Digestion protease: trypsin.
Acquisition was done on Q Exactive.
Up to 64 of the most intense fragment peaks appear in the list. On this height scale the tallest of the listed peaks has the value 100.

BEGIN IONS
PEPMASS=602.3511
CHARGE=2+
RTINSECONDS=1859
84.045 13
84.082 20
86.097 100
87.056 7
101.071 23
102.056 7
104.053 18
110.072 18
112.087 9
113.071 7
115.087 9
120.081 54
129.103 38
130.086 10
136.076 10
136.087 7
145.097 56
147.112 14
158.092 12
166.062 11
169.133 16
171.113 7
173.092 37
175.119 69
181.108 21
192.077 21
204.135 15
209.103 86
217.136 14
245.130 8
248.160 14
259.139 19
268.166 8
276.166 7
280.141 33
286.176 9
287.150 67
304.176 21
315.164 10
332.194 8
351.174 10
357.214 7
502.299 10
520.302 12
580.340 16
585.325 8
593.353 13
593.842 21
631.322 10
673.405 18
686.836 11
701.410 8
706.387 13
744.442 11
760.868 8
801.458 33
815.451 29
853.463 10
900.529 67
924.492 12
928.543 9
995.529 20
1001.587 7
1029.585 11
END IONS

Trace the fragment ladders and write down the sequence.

The neutral mass calculated from the precursor m/z 602.3511 and charge 2+ is 1202.688 Da.

y ions read from the C-terminal end; the starting point is water plus a proton (19.018):
y1 175.119: +156.101 = R
y2 276.166: +101.047 = T
y? 673.405: +397.239 = an unassigned stretch
y? 744.442: +71.037 = A
y? 801.458: +57.016 = G
y? 900.529: +99.071 = V
Last y ion to whole peptide (MH+): 303.17 = a gap, perhaps F + R

Reading the b ions from the N-terminus, with a proton (1.007) as the start:
b2 304.176: +303.169 = a gap, perhaps F + R
b? 701.410: +397.234 = an unassigned stretch
b? 815.451: +114.041 = N
b? 928.543: +113.092 = L/I
b? 1029.585: +101.042 = T
Final b -> MH+ less water: 156.10 = R

The complement of y 673.405 lies 170.11 from b 701.410: a gap, perhaps A + V, or G + L/I

Together the steps give <303.169>VGA<170.11>NLTR, with each open stretch written as its mass. Each L may be isoleucine.

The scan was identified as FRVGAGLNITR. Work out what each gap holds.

FR weighs 303.170, for the gap of 303.169.
GL weighs 170.106, for the gap of 170.11.
The peptide's calculated mass is 1202.688 Da.

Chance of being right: 99%
Assignments:
L/I immonium	86.10
y1	175.12
y9	900.53
b2-NH3	287.15
F immonium	120.08
y8	801.46
b8	815.45
precursor-NH3(2+)	593.84
b2	304.18
y2-NH3	259.14
y6	673.41
precursor-H2O(2+)	593.35
y10-NH3(2+)	520.30
y1-NH3	158.09
b10	1029.59
y7	744.44
R-NH3 immonium	112.09
b9	928.54
b7	701.41
a10	1001.59
N immonium	87.06
y2	276.17
internal GL	171.11
Likely also present: AHAAFGFGLQGK/2 at m/z 602.32, with y1 147.11, y2 204.14, b2 209.10, b3 280.14, y3 332.19, y5 502.30, y7 706.39, y8 853.46, y9 924.49, y10 995.53